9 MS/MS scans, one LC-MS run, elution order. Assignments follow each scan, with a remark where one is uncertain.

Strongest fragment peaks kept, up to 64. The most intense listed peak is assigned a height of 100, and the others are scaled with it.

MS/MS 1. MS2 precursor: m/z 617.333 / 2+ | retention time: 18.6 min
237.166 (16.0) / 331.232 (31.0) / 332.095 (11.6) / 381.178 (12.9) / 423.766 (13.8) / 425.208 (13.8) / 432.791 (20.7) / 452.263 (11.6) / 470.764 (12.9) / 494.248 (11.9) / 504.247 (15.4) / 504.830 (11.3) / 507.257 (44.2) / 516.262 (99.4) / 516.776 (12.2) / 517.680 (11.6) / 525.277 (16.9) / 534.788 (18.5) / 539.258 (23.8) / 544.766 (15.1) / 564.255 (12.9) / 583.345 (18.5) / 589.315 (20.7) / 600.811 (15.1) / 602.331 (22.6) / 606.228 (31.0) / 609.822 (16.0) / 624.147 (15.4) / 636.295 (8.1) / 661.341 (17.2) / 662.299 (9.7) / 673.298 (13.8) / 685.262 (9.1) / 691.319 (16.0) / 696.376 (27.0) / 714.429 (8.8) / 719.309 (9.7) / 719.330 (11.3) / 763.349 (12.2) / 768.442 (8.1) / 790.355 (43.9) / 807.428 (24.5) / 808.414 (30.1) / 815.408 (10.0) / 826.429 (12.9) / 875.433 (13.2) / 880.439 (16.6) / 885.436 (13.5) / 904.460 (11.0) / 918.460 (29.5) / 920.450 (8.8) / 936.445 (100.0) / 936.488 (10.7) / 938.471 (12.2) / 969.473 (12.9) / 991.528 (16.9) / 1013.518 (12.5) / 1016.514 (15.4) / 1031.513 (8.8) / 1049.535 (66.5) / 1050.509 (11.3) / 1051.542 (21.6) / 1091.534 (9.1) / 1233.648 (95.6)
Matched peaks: y3 331.232 | y7 696.376 | y9 936.445 | y10 1049.535 | y10++ 525.277 | b10 1016.514 | y10-H2O 1031.513 | y10-H2O++ 516.262 | precursor 1233.648
Suggested sequence: ALIE[Dehydrated]ENGGHIAK 20% or ALIEE[Dehydrated]NGGHIAK 20% or none of these 60%

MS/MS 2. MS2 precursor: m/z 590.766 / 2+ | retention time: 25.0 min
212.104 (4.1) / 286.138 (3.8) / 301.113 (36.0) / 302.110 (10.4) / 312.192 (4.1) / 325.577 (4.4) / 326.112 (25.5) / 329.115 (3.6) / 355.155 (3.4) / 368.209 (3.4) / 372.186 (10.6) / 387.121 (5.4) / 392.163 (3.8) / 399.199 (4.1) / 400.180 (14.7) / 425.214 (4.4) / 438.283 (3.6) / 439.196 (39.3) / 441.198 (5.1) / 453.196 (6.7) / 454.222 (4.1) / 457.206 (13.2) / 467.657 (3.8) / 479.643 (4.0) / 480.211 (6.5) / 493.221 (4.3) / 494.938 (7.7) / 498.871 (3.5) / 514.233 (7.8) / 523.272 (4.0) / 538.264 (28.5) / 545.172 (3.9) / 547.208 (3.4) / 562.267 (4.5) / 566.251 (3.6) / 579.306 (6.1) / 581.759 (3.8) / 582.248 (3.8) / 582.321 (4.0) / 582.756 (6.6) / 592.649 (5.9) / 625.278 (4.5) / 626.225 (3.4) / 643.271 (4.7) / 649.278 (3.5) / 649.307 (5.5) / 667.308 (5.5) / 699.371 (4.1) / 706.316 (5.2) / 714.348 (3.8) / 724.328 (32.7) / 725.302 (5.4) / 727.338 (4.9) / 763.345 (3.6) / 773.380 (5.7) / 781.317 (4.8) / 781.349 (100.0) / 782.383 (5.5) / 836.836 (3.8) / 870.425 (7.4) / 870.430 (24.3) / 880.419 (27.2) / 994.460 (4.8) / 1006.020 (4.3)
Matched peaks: y2 326.112 | y3 439.196 | y4 538.264 | y5 667.308 | y6 724.328 | y7 781.349 | y8 880.419 | y9 994.460 | b3 301.113 | b4 400.180 | b5 457.206 | b7 643.271 | y6-H2O 706.316 | y7-H2O 763.345 | b8-NH3 725.302 | a4 372.186 | precursor-H2O++ 581.759 | precursor-NH3++ 582.248 | internal-GEV 286.138
Suggested sequence: DANVGGEVLC[Trioxidation]R 90%

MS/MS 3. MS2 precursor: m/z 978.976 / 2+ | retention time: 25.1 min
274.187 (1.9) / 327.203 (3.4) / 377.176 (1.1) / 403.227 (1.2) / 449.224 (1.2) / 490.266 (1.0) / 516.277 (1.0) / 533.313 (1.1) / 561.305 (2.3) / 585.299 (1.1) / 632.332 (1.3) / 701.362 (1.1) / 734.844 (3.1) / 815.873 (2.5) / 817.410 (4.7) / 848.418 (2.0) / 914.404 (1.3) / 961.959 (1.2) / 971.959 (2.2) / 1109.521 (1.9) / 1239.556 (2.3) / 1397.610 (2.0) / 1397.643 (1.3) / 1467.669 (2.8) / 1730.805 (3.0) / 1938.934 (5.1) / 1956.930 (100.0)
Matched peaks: y2 274.187 | y3 403.227 | y6 817.410 | y8 1109.521 | y12 1467.669 | y13++ 815.873 | b3 327.203 | b4 490.266 | b5 561.305 | b8 848.418 | b7-H2O 701.362 | precursor 1956.930
Suggested sequence: LNVYASAEYEK[Carbamidomethyl]NDEVR 35% or none of these 65%

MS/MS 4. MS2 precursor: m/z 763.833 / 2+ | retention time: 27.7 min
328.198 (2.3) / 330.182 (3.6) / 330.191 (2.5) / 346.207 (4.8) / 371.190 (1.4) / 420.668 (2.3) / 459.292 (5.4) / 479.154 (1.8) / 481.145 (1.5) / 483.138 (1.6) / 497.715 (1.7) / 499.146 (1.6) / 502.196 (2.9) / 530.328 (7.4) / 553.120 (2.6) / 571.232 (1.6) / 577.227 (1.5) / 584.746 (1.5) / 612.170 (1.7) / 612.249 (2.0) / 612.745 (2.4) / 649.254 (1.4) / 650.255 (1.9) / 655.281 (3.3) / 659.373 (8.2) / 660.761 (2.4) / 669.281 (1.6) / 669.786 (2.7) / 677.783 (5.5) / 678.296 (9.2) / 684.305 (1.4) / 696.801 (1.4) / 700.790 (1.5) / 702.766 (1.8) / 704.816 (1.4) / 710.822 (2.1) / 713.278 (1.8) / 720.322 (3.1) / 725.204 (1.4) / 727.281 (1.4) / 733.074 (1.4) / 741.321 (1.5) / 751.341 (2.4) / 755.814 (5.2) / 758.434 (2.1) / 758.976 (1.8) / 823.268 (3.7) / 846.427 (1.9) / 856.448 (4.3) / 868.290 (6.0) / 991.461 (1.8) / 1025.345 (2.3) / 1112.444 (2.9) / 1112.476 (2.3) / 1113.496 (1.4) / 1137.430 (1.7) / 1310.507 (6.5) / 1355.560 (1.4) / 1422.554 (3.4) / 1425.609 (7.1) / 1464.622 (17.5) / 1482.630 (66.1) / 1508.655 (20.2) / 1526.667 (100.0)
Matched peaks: y3 346.207 | y4 459.292 | y5 530.328 | y6 659.373 | y7 758.434 | y10 1112.444 | y12++ 677.783 | y13 1425.609 | b8 868.290 | y3-H2O 328.198 | y8-NH3 856.448 | y11-H2O++ 612.249 | y12-NH3++ 669.281 | y11-H2O++ isotope 612.745
Suggested sequence: TALEGEDVEAIQAK with an iron(III) ion in place of three protons (+52.911 Da); the site is not settled 90%

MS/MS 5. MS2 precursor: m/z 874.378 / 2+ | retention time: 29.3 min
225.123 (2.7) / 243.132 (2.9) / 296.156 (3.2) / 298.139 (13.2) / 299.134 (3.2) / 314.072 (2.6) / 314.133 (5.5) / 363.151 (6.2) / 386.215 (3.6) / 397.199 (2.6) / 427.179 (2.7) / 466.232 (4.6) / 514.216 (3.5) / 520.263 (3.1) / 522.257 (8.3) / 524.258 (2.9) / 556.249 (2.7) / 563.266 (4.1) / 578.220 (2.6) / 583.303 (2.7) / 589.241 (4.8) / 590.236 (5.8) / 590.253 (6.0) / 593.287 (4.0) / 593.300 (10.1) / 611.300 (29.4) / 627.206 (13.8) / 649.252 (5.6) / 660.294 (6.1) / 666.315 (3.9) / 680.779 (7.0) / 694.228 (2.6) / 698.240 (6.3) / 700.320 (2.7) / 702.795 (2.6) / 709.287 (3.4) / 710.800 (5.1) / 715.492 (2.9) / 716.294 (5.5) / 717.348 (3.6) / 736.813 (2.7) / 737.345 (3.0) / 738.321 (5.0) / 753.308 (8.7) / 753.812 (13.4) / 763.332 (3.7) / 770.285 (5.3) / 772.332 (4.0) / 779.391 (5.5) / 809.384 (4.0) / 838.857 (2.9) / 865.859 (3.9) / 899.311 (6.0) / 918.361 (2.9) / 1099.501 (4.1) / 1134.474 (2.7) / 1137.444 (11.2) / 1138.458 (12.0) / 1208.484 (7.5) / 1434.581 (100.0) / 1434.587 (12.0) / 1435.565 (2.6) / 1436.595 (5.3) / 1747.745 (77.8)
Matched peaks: y3 314.072 | y6 627.206 | y7 698.240 | y12 1137.444 | y13 1208.484 | y15 1434.581 | b2 243.132 | b6 611.300 | b8 779.391 | b2-H2O 225.123 | b3-H2O 296.156 | b5-H2O 522.257 | b6-H2O 593.287 | precursor-NH3++ 865.859 | precursor 1747.745 | internal-APE 298.139 | internal-PES 314.133 | internal-PEAPA 466.232 | y12 isotope 1138.458
Suggested sequence: ELAPEAPAAEAAPESAEG, carrying a potassium ion in place of a proton (+37.956 Da) at an undetermined site 40% or none of these 60%

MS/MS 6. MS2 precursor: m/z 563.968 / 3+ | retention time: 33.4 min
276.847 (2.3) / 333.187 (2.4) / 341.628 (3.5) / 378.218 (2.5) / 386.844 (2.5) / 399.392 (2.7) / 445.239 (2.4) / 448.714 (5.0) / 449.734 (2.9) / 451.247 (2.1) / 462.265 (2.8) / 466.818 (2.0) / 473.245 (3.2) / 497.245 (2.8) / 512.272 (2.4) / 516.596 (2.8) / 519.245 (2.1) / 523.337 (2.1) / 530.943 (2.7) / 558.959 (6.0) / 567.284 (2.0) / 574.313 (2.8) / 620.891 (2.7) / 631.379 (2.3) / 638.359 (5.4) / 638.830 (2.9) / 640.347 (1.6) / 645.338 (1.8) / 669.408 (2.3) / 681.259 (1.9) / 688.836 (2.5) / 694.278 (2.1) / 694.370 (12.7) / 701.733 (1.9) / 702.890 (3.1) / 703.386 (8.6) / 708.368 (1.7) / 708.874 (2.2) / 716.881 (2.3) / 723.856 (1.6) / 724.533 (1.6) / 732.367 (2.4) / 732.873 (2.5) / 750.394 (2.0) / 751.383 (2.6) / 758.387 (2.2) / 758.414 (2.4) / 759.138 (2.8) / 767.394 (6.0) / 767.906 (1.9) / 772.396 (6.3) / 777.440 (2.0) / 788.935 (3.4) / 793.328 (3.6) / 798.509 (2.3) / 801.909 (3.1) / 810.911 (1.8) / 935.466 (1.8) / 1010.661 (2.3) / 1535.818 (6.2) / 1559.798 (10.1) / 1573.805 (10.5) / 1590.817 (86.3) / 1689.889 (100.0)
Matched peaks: y11++ 638.359 | y12++ 702.890 | y13++ 767.394 | y14 1590.817 | y14+++ 530.943 | b6 681.259 | b13++ 708.368 | b14++ 772.396 | y12-NH3++ 694.370 | y13-H2O++ 758.387 | y14-NH3 1573.805 | precursor 1689.889 | b13++ isotope 708.874
Suggested sequence: VGEEVEIVGIRPVQK with a potassium ion in place of a proton (+37.956 Da) (unlocalised) 90%

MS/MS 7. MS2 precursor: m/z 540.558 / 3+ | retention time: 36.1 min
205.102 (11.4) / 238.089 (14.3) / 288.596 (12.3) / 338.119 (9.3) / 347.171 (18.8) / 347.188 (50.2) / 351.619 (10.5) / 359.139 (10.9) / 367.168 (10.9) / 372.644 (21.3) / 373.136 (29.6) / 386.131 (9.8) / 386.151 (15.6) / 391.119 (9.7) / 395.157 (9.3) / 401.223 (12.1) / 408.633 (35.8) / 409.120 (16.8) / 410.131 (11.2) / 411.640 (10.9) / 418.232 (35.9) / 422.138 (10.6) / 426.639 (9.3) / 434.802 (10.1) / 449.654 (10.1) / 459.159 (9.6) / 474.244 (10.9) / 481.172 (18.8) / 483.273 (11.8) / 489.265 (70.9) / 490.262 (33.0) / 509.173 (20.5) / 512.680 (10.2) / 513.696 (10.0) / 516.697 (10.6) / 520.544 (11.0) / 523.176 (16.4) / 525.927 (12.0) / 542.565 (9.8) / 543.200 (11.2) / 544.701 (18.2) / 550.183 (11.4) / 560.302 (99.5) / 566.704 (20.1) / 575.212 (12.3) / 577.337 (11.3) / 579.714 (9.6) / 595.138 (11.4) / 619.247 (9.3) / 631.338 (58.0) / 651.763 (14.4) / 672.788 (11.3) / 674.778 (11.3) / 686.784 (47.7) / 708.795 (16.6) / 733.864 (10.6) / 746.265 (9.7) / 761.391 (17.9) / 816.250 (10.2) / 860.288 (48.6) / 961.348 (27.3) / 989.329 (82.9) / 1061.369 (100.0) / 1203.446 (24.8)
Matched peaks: y3 347.188 | y4 418.232 | y5 489.265 | y6 560.302 | y7 631.338 | b4 347.171 | b8 860.288 | b9 989.329
Suggested sequence: GFAAFTPDEAAAAAEK with an iron(III) ion in place of three protons (+52.911 Da); the site is not settled 40% or none of these 60%

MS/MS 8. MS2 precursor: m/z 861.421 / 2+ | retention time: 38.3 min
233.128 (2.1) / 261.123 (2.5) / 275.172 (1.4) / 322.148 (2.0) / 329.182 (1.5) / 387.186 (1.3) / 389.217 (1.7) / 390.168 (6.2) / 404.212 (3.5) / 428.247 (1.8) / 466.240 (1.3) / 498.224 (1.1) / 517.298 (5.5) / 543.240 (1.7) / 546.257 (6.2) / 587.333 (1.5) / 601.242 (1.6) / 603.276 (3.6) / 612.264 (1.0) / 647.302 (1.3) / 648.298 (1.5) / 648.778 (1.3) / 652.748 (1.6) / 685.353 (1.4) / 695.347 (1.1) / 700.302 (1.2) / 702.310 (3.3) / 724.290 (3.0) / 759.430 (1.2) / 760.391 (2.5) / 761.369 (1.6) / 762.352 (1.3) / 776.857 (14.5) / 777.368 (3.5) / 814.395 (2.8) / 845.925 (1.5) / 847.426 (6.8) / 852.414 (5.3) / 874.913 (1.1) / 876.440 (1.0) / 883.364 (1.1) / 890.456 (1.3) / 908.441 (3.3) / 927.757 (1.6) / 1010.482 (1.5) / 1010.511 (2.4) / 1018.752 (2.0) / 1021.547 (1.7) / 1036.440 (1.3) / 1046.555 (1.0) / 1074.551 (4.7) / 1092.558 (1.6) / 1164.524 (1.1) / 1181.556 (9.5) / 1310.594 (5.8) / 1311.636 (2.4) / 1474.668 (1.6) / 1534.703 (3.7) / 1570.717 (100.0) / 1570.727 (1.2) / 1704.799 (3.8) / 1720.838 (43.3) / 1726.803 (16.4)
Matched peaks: y3 389.217 | y6 648.298 | y7 761.369 | y8 908.441 | y9 1021.547 | y10 1092.558 | y15++ 777.368 | b6 543.240 | b9 814.395 | b11 1074.551 | b7-H2O 612.264 | a11 1046.555 | precursor-H2O++ 852.414
Suggested sequence: APTSADSALFLSN[Deamidated]GDVR 35% or none of these 65%

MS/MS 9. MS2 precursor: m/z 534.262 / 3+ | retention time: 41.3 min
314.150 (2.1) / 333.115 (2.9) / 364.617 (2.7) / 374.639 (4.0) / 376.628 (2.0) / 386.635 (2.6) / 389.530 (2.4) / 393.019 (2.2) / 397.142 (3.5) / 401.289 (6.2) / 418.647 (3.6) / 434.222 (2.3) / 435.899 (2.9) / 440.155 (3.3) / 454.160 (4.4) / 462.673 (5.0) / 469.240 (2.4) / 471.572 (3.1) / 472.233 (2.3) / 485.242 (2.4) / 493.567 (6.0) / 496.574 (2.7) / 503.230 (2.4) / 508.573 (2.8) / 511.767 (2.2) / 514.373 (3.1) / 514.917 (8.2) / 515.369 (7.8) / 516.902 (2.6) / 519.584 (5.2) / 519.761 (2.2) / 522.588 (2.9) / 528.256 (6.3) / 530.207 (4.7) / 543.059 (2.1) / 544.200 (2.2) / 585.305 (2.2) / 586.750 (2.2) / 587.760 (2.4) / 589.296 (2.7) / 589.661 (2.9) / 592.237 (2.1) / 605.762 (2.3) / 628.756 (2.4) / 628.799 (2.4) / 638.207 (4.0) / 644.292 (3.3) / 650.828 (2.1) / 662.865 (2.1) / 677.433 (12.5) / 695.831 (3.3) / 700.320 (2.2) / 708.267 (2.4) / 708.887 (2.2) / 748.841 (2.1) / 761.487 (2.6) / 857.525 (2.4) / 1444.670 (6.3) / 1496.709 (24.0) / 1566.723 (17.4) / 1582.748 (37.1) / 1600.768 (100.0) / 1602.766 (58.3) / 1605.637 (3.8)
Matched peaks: y3 401.289 | y4 514.373 | y5 677.433 | y11++ 650.828 | b5 485.242 | b6 638.207 | precursor-H2O+++ 528.256 | precursor 1600.768
Suggested sequence: NGEALDGTQYILIR with a potassium ion in place of a proton (+37.956 Da); the site is not settled 40% or none of these 60%

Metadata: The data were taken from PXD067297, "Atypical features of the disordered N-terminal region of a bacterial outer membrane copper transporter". The analysed material came from Caulobacter vibrioides NA1000. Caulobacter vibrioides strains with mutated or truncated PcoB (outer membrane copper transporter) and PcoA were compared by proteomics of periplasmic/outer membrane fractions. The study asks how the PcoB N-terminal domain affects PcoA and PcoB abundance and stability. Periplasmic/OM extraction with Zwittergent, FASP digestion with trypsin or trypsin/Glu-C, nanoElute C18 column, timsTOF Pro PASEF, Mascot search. Experimental condition: strain: NA1000; medium: PYE. Protein digestion was performed with trypsin. MS/MS acquired on timsTOF Pro.